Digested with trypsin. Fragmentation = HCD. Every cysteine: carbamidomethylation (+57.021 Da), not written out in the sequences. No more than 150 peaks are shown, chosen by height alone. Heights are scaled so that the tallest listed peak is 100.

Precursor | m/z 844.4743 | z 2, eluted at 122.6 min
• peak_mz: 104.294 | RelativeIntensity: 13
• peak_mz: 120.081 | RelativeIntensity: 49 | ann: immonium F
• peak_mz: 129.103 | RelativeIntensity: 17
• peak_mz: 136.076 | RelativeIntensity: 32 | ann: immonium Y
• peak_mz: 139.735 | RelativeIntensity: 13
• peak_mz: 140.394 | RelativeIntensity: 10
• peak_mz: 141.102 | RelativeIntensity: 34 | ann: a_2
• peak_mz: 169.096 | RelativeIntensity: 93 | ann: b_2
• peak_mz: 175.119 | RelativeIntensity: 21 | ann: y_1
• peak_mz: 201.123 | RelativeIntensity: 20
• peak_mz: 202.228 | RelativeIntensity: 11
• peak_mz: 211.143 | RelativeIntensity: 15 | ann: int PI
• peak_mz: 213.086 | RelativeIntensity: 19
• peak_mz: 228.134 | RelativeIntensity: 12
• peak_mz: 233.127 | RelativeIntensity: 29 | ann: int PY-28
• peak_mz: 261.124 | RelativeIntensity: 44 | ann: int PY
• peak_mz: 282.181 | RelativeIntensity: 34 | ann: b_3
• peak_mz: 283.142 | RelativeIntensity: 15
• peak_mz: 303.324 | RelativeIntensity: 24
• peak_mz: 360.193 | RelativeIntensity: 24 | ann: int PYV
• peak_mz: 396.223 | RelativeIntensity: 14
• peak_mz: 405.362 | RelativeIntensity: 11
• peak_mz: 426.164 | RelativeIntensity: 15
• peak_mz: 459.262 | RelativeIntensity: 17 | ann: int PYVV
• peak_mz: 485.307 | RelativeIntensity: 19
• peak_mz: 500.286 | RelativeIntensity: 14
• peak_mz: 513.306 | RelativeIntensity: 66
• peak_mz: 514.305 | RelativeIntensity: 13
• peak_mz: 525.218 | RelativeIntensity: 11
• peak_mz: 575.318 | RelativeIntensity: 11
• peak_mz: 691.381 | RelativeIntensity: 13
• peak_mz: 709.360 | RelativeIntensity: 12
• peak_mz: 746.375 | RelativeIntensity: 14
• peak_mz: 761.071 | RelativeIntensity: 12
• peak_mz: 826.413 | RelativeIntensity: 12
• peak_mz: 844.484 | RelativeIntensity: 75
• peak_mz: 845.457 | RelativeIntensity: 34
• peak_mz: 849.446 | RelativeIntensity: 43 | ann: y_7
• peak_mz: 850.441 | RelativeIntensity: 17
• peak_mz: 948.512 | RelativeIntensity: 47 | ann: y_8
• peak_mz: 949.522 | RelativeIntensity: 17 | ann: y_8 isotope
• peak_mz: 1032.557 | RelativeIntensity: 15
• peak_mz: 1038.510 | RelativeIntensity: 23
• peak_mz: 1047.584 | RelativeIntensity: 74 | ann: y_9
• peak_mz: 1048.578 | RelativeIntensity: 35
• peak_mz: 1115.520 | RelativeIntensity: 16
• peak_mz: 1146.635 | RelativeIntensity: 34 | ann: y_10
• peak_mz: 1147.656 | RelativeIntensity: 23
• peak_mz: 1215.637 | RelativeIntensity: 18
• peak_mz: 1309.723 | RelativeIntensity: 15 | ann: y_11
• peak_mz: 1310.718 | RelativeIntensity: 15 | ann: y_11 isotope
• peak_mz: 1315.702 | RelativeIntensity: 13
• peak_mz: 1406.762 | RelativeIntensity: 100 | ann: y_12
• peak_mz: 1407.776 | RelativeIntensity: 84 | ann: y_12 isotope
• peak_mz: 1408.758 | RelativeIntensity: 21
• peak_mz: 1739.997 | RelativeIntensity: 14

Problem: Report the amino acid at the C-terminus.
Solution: R, that is, arginine.

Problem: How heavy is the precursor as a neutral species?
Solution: 1686.934 Da, from (m/z − 1.00728) × 2.

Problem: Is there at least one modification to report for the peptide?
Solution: No, none to report.

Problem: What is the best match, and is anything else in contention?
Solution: APIPYVVVSETFPLR (prob. 0.99)

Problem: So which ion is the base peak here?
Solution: Peak at m/z 1406.762, assigned y_12: the last 12 residues (PYVVVSETFPLR), charge 1+.

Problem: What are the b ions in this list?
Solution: b2 and b3.

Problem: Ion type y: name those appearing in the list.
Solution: y1, y7, y8, y9, y10, y11 and y12.